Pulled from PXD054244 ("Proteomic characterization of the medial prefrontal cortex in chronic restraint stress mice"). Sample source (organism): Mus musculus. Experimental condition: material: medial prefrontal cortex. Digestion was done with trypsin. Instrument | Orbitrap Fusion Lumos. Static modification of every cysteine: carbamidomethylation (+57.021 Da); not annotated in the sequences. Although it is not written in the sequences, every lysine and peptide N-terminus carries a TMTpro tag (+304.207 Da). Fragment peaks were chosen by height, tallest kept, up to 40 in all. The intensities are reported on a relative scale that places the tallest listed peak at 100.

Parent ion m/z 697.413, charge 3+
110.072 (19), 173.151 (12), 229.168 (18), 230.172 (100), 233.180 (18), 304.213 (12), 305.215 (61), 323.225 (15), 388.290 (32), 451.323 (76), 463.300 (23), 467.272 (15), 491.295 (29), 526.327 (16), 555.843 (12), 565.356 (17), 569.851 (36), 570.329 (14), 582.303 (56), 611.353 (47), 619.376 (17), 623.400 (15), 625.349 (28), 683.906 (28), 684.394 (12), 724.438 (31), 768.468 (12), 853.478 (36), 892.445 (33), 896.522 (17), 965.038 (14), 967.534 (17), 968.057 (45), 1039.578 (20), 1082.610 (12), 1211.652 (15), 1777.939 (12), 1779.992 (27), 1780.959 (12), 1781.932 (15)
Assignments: 305.215 is cleaved tag, 451.323 is y1, 463.300 is a1, 491.295 is b1, 526.327 is b3^2, 569.851 is b4^2, 611.353 is y2, 619.376 is b5^2, 683.906 is b6^2, 724.438 is y3, 853.478 is y4, 1039.578 is y6
Assignment: WKQSVELCK [99%]
Modifications: only the fixed ones
Theoretical neutral mass: 2089.2176 Da
Explained intensity: 40%
Observed mass: 2089.217 Da
Stretches of unproven order: K2-Q3